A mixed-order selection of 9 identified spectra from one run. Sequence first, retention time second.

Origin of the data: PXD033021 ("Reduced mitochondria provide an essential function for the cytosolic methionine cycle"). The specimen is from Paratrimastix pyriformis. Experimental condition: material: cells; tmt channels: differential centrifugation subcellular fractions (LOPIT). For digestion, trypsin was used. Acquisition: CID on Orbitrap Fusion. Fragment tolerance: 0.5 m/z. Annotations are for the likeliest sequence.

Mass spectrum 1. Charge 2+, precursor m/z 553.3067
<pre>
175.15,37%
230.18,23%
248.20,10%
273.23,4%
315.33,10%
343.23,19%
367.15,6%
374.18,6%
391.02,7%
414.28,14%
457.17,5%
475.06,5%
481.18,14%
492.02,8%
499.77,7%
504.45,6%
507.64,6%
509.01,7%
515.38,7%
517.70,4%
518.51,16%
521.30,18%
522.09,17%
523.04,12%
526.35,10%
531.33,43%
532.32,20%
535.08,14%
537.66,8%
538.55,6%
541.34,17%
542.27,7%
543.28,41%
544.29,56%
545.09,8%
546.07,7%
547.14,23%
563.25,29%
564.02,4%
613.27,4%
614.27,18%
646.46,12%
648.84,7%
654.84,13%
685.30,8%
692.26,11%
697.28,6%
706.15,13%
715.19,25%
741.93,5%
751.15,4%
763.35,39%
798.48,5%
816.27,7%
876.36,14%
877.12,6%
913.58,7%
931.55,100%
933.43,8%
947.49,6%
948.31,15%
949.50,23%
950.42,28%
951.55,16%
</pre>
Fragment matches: 931.55 (b7), 544.29 (parent-H2O++), 543.28 (b3), 763.35 (y7), 175.15 (y1), 563.25 (y5), 343.23 (b1), 614.27 (b4), 414.28 (b2), 692.26 (y6), 315.33 (a1), 515.38 (a3), 913.58 (b7-H2O), 374.18 (y3-NH3), 798.48 (b6-H2O)
Possible sequences: {"[+229.1629]-LAEATTDR": "99%"}
Retention time: 50.0 min

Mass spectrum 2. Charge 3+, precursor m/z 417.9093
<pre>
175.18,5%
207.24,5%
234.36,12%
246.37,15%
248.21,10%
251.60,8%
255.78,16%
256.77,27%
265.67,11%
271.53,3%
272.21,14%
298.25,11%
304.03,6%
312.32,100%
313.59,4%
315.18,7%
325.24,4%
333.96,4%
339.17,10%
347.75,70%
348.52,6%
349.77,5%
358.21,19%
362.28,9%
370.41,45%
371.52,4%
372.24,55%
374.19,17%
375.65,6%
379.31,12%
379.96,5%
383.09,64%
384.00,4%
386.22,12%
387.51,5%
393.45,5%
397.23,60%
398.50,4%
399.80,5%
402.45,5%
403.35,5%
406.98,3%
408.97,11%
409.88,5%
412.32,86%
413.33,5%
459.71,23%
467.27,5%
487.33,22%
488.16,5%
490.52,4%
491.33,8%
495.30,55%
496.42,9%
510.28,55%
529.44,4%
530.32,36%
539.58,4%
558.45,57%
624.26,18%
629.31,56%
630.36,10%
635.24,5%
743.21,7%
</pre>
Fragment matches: 312.32 (b3++), 347.75 (b4++), 383.09 (b5++), 558.45 (y5), 629.31 (y6), 495.30 (b2), 530.32 (b8-H2O++), 487.33 (y4), 358.21 (b1), 374.19 (y3), 379.31 (y7++), 630.36 (y6 isotope), 339.17 (b4-NH3++ or b4-H2O++), 248.21 (b2++), 496.42 (b2 isotope), 315.18 (y6++), 488.16 (y4 isotope), 175.18 (y1), 467.27 (a2)
Possible sequences: {"[+229.1629]-QHQAALQAR": "99%"}
Retention time: 28.3 min

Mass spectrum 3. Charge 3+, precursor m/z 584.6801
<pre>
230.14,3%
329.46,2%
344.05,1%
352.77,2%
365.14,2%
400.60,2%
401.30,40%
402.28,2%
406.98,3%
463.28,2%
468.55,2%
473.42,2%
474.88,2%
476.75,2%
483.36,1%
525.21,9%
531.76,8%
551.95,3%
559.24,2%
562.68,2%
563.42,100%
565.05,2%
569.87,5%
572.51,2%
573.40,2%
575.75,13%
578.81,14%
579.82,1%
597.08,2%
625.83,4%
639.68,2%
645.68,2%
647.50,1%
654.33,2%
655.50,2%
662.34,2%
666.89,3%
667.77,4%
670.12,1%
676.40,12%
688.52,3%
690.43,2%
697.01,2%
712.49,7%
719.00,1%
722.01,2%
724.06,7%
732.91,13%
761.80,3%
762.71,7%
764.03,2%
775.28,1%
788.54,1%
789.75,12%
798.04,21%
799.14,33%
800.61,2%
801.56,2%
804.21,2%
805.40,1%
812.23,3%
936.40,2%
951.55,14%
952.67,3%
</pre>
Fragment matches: 401.30 (y3), 578.81 (parent-H2O+++), 951.55 (y8), 732.91 (b9++), 676.40 (b8++), 789.75 (b10++), 525.21 (y9-NH3++ or y9-H2O++), 531.76 (b5++), 712.49 (y10++), 625.83 (b7++), 952.67 (y8 isotope), 402.28 (y3 isotope), 559.24 (y5), 474.88 (b4++)
Possible sequences: {"[+229.1629]-VK[+229.1629]DFNMGTLLR": "99%"}
Retention time: 105.7 min

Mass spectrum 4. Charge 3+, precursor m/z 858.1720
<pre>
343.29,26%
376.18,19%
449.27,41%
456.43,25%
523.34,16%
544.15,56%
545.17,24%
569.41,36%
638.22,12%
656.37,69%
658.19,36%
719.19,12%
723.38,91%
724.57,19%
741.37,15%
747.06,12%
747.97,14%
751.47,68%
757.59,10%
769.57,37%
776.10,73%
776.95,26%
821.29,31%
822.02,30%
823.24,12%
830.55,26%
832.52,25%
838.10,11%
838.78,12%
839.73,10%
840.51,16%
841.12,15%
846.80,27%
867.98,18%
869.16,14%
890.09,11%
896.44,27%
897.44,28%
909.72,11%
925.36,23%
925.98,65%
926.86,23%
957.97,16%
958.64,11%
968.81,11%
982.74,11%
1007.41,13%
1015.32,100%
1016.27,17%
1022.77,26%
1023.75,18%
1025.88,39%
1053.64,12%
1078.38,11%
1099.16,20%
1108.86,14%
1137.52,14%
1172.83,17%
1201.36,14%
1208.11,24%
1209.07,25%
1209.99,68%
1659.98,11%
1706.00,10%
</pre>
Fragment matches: 1015.32 (y14++), 723.38 (y4), 776.10 (b11++), 925.98 (b14++), 544.15 (b4), 1025.88 (b16++), 658.19 (b5), 569.41 (y8++ or y11+++), 832.52 (b12++), 545.17 (b4 isotope), 1099.16 (b17++ or y16-H2O++), 724.57 (y4 isotope), 376.18 (y1), 867.98 (b13++), 957.97 (y13++), 523.34 (y2), 1137.52 (y8), 747.97 (y9++), 968.81 (b15++), 1078.38 (b9), 909.72 (y12++)
Possible sequences: {"[+229.1629]-AGADNPLPLK[+229.1629]DLADSLFK[+229.1629]": "99%"}
Retention time: 148.3 min

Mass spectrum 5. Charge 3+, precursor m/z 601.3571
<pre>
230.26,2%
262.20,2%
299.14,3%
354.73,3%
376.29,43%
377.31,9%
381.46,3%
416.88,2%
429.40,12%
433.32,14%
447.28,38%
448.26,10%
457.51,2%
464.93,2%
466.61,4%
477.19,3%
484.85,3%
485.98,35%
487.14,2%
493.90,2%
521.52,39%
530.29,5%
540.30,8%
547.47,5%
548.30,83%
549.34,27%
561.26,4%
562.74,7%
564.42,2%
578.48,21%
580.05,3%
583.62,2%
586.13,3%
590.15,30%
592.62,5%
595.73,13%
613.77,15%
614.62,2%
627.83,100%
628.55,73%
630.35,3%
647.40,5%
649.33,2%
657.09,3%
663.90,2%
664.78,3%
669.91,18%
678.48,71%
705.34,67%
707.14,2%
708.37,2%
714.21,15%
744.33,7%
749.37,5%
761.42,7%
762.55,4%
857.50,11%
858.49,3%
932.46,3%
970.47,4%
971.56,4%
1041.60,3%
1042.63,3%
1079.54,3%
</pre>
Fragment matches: 627.83 (b9++), 548.30 (y3), 678.48 (b10++), 376.29 (y1), 521.52 (b7++), 447.28 (y2), 485.98 (b6++), 549.34 (y3 isotope), 578.48 (b8++), 714.21 (b11++), 595.73 (parent-H2O+++), 429.40 (b5++ or y2-H2O), 857.50 (b5), 448.26 (y2 isotope), 377.31 (y1 isotope), 761.42 (y5), 744.33 (b4), 647.40 (y4), 762.55 (y5 isotope), 970.47 (b6), 858.49 (b5 isotope), 1041.60 (b7), 630.35 (y4-NH3), 1042.63 (b7 isotope), 416.88 (y6++)
Possible sequences: {"[+229.1629]-AWEQILANVTAK[+229.1629]": "99%"}
Retention time: 143.3 min

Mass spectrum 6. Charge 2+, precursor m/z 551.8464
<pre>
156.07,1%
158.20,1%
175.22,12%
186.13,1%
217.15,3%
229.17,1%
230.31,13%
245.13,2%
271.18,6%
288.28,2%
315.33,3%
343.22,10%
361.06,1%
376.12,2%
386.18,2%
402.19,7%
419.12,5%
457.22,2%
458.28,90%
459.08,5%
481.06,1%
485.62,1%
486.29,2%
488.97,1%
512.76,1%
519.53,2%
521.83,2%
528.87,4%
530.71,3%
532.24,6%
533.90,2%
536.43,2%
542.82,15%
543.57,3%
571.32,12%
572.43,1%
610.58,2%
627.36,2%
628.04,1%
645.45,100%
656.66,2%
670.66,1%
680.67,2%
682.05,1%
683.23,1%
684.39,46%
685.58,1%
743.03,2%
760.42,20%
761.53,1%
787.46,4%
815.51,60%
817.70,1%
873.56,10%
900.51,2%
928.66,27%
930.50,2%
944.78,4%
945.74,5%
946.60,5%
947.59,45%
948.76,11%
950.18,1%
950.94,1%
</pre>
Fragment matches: 645.45 (y5), 458.28 (b2), 815.51 (b5), 684.39 (b4), 928.66 (b6), 760.42 (y6), 542.82 (parent-H2O++), 175.22 (y1), 571.32 (b3), 343.22 (b1), 402.19 (y3-NH3), 532.24 (y4), 271.18 (y2-NH3), 459.08 (b2 isotope), 419.12 (y3), 787.46 (a5), 315.33 (a1), 900.51 (a6), 288.28 (y2), 685.58 (b4 isotope), 761.53 (y6 isotope), 572.43 (b3 isotope)
Possible sequences: {"[+229.1629]-LDLLMLR": "99%"}
Retention time: 136.2 min

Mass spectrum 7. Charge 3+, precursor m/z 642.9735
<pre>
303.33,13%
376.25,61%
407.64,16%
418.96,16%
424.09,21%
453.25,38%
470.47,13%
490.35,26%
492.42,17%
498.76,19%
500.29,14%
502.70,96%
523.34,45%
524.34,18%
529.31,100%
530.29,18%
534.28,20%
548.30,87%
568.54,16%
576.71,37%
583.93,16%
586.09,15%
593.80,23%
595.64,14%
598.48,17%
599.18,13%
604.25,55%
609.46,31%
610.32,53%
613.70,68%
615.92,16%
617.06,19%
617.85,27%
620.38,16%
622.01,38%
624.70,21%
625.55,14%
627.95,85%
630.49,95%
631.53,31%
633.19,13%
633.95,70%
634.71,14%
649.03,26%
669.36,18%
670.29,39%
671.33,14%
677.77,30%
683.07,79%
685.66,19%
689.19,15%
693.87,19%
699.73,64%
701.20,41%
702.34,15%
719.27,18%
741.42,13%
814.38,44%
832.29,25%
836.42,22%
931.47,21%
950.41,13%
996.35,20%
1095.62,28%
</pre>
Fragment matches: 529.31 (y4), 630.49 (y5), 548.30 (b7++), 613.70 (b8++), 699.73 (b10++), 701.20 (y6), 670.29 (y11++), 631.53 (y5 isotope), 1095.62 (b7), 832.29 (y7), 836.42 (b5), 931.47 (y8), 996.35 (b6), 530.29 (y4 isotope), 702.34 (y6 isotope), 303.33 (y2)
Possible sequences: {"[+229.1629]-WDGTFC[+57.0215]VMATPEQR": "99%"}
Retention time: 117.8 min

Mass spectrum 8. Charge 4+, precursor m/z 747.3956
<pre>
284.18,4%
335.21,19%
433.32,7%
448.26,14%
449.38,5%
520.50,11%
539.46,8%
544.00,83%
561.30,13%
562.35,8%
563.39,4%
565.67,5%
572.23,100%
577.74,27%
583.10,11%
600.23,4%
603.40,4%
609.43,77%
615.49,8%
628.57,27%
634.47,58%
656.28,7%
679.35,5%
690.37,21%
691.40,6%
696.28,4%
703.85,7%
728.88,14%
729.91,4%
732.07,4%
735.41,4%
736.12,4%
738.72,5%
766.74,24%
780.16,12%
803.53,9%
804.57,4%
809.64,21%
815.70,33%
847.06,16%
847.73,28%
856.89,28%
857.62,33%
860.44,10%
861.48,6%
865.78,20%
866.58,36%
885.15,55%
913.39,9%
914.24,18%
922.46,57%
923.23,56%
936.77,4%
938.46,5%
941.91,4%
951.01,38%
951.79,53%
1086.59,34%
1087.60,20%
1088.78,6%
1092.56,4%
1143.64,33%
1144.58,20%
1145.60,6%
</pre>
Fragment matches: 544.00 (y9++), 922.46 (b13++), 951.01 (b14++), 1086.59 (y9), 1143.64 (y10), 815.70 (b11++), 690.37 (y5), 1087.60 (y9 isotope), 865.78 (y22+++ or b12++), 1144.58 (y10 isotope), 335.21 (y2), 448.26 (y3), 561.30 (y4), 780.16 (b10++), 583.10 (b6++), 860.44 (y7), 803.53 (y6), 539.46 (b5++), 433.32 (b3++), 861.48 (y7 isotope), 691.40 (y5 isotope), 679.35 (y12++), 449.38 (y3 isotope), 1092.56 (b17++), 804.57 (y6 isotope)
Possible sequences: {"[+229.1629]-YK[+229.1629]DPDSPPEAATIGPEGIELLC[+57.0215]R": "99%"}
Retention time: 118.9 min

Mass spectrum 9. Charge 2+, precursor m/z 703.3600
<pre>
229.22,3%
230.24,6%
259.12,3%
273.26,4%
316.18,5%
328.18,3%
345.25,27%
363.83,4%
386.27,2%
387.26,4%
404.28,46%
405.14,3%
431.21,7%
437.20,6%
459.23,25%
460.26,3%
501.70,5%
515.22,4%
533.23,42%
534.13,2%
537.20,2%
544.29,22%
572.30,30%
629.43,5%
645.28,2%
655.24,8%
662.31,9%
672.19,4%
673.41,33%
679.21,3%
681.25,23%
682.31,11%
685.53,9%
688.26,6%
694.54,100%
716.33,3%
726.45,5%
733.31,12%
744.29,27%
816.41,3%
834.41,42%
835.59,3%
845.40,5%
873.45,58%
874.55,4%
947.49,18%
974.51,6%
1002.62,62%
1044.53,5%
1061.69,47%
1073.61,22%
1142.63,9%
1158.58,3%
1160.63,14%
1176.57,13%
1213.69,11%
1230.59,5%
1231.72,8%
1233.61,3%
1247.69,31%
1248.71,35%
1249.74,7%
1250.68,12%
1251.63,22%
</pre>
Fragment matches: 694.54 (parent-H2O++), 1002.62 (b7), 873.45 (b6), 1061.69 (y10), 404.28 (y4), 533.23 (y5), 834.41 (y8), 673.41 (b4), 572.30 (b3), 345.25 (b1), 744.29 (b5), 459.23 (b2), 544.29 (a3), 1073.61 (b8), 947.49 (y9), 1160.63 (b9), 733.31 (y7), 1213.69 (b10-H2O), 662.31 (y6), 1142.63 (b9-H2O), 1231.72 (b10), 655.24 (b4-H2O), 431.21 (a2), 974.51 (a7), 726.45 (b5-H2O), 316.18 (y3-NH3), 1044.53 (y10-NH3), 515.22 (y5-H2O), 874.55 (b6 isotope), 387.26 (y4-NH3), 460.26 (b2 isotope), 816.41 (y8-H2O), 405.14 (y4 isotope), 229.22 (y2-NH3), 835.59 (y8 isotope), 534.13 (y5 isotope), 386.27 (y4-H2O)
Possible sequences: {"[+229.1629]-DNITAEEASAR": "99%"}
Retention time: 52.7 min